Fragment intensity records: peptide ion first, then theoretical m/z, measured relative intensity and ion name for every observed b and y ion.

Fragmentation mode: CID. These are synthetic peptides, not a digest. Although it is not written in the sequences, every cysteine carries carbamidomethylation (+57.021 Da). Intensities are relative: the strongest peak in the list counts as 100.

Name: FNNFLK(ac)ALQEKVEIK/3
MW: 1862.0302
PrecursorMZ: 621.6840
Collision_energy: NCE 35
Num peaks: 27
244.66 6 y4 2+
260.20 10 y2
262.12 13 b2
308.71 1 y5 2+
373.23 2 y6 2+
376.16 6 b3
389.24 2 y3
403.71 1 b6 2+
437.26 3 y7 2+
488.31 2 y4
493.80 9 y8 2+
523.23 8 b4
529.32 18 y9 2+
559.80 2 b9 2+
614.37 20 y10 2+
616.40 2 y5
636.31 2 b5
670.91 30 y11 2+
737.91 3 b12 2+
744.45 38 y12 2+
745.45 12 y6
801.47 100 y13 2+
802.43 36 b13 2+
806.42 2 b6
858.49 29 y14 2+
873.50 2 y7
877.46 2 b7

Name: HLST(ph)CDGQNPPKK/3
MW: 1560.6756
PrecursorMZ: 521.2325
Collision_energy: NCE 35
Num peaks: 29
147.11 1 y1
169.59 4 b3 2+
235.16 18 y4 2+
251.15 20 b2
260.10 1 b4 2+
275.21 4 y2
292.18 5 y5 2+
338.18 3 b3
340.12 1 b5 2+
372.26 9 y3
384.72 100 y7 2+
426.14 7 b7 2+
442.24 7 y8 2+
469.31 70 y4
490.17 15 b8 2+
547.19 14 b9 2+
583.36 29 y5
595.72 3 b10 2+
656.27 18 y11 2+
679.23 6 b5
708.29 3 b12 2+
711.41 3 y6
712.82 9 y12 2+
768.44 8 y7
794.25 34 b6
851.28 3 b7
883.46 2 y8
979.33 7 b8
1093.38 9 b9

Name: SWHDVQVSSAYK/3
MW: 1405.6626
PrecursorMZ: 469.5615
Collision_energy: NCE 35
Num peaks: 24
147.11 2 y1
263.61 2 b4 2+
274.12 2 b2
278.14 9 y5 2+
310.18 11 y2
313.14 6 b5 2+
327.68 13 y6 2+
377.17 33 b6 2+
381.21 9 y3
391.71 5 y7 2+
426.70 31 b7 2+
441.24 19 y8 2+
513.74 1 b9 2+
526.20 10 b4
549.25 2 b10 2+
555.28 100 y5
567.28 7 y10 2+
625.27 11 b5
630.79 2 b11 2+
654.35 70 y6
660.32 1 y11 2+
753.33 24 b6
782.40 4 y7
852.40 6 b7

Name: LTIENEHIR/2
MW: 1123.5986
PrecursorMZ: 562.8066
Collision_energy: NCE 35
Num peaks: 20
175.12 8 y1
215.14 11 b2
288.20 13 y2
328.22 2 b3
334.68 3 y5 2+
399.20 5 y6 2+
425.26 21 y3
455.74 100 y7 2+
457.27 7 b4
475.75 1 b8 2+
506.26 51 y8 2+
554.30 49 y4
571.31 1 b5
668.35 47 y5
700.35 3 b6
797.39 61 y6
837.41 10 b7
910.47 46 y7
950.49 14 b8
1011.52 4 y8

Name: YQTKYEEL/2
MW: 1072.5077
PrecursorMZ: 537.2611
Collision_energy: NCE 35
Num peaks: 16
261.14 5 y2
292.13 47 b2
342.67 3 b5 2+
390.19 2 y3
393.18 6 b3
407.19 3 b6 2+
455.73 3 y7 2+
471.71 45 b7 2+
521.27 4 b4
553.25 4 y4
681.35 9 y5
684.34 3 b5
782.39 100 y6
813.38 19 b6
910.45 3 y7
942.42 25 b7

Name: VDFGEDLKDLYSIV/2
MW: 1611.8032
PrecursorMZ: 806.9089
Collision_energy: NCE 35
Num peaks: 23
318.20 7 y3
481.27 14 y4
548.24 14 b5
566.78 2 b10 2+
594.35 2 y5
626.33 2 y11 2+
648.31 23 b11 2+
663.26 11 b6
691.83 70 b12 2+
699.86 14 y12 2+
709.38 2 y6
748.37 100 b13 2+
757.37 14 y13 2+
776.35 41 b7
837.47 16 y7
904.44 16 b8
950.56 7 y8
1019.47 7 b9
1065.58 9 y9
1132.55 39 b10
1251.65 5 y11
1295.62 57 b11
1382.65 41 b12

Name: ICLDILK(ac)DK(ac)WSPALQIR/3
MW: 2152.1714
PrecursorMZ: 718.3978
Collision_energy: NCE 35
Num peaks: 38
274.12 3 b2
288.20 5 y2
349.22 16 y6 2+
387.21 3 b3
392.74 10 y7 2+
416.26 15 y3
449.76 3 b7 2+
485.78 9 y8 2+
502.23 7 b4
507.27 2 b8 2+
529.35 10 y4
570.83 9 y9 2+
592.32 13 b9 2+
600.38 9 y5
615.32 28 b5
628.34 35 y10 2+
685.36 43 b10 2+
697.44 100 y6
728.40 14 b6
769.94 22 y12 2+
777.41 4 b12 2+
784.47 55 y7
812.92 15 b13 2+
826.48 4 y13 2+
869.47 10 b14 2+
883.99 7 y14 2+
898.51 24 b7
933.50 7 b15 2+
940.54 13 y15 2+
970.55 28 y8
990.04 16 b16 2+
1013.53 5 b8
1020.55 3 y16 2+
1140.65 2 y9
1183.64 19 b9
1255.68 2 y10
1369.72 5 b10
1456.75 4 b11

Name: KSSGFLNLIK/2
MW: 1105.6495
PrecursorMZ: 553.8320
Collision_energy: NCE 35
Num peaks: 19
216.13 21 b2
260.20 3 y2
303.17 5 b3
360.19 2 b4
373.28 2 y3
374.24 1 y6 2+
424.24 2 b8 2+
487.32 7 y4
489.78 3 y9 2+
507.26 5 b5
600.41 9 y5
620.34 3 b6
734.38 3 b7
747.48 6 y6
804.50 25 y7
847.47 6 b8
891.53 100 y8
960.55 13 b9
978.56 1 y9